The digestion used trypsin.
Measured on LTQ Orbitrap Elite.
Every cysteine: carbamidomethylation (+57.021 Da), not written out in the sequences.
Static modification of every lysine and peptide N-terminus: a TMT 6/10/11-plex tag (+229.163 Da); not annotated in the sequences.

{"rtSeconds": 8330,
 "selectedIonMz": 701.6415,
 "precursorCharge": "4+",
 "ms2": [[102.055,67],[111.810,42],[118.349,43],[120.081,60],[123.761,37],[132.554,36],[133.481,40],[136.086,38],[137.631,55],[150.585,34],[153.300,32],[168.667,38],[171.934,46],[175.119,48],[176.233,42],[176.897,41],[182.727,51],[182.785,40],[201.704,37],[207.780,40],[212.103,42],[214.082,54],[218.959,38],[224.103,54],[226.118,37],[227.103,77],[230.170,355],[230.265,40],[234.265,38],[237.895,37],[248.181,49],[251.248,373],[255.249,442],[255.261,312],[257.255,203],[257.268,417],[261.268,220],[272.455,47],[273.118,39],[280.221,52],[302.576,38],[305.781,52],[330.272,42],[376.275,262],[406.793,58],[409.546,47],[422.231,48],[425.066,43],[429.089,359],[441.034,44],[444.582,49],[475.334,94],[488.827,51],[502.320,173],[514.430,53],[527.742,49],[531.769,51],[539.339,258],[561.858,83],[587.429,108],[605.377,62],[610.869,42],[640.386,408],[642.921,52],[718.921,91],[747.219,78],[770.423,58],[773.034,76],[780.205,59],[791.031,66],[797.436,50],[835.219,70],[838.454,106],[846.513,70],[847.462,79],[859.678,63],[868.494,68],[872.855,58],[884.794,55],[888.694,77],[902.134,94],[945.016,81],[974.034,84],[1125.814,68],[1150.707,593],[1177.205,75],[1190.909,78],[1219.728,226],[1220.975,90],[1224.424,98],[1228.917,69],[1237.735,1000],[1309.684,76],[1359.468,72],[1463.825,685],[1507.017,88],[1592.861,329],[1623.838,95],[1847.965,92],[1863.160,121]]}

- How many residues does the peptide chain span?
  A total of 18 residues.

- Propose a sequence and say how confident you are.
  KPGVYFSPEETELDLTYK [99%]

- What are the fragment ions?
  102.055 → Imm-E
120.081 → Imm-F
230.170 → tag ion
376.275 → y1
502.320 → b5²⁺
539.339 → y2
587.429 → b1
640.386 → y3
838.454 → b11-H2O²⁺
847.462 → b11²⁺
868.494 → y5
1150.707 → b6
1219.728 → b7-H2O
1237.735 → b7
1463.825 → b9
1592.861 → b10